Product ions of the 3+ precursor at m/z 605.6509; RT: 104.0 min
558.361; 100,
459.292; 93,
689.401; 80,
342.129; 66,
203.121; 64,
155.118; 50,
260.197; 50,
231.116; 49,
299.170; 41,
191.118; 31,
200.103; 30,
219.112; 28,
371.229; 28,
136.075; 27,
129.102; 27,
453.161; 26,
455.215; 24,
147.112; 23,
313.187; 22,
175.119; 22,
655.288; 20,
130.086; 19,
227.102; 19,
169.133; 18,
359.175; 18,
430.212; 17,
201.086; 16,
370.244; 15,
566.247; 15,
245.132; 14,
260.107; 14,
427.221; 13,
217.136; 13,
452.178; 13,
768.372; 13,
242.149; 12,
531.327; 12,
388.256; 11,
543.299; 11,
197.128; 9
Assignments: 129.102 y1-H2O, 130.086 y1-NH3, 147.112 y1, 200.103 internal-AQ, 201.086 internal-AE, 203.121 a2, 217.136 internal-IM-CO, 227.102 internal-PE, 231.116 b2, 242.149 internal-QL, 245.132 internal-IM, 260.107 internal-MQ, 260.197 y2, 299.170 internal-VAQ, 313.187 internal-AQL, 342.129 internal-PED, 359.175 b3, 370.244 y3-H2O, 371.229 y3-NH3, 388.256 y3, 430.212 internal-MVAQ, 455.215 internal-PEDL, 459.292 y4, 558.361 y5, 689.401 y6
Leading candidate: VMQPEDLAEIMVAQLK (0.99)
Modifications: none; Elemental formula: C79H135N19O25S2; Calculated mass: 1813.9318 Da; Precursor error: -0.5 ppm; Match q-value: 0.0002; Neutral mass: 1813.931 Da; Residues whose order the peaks leave open: V1-M2, P4-I10

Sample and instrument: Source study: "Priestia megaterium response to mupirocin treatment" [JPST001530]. The sample comes from Priestia megaterium NBRC 15308 = ATCC 14581. Experimental condition: strain: NBRC 15308 (ATCC 14581). Cleavage enzyme: trypsin. Instrument = Q Exactive.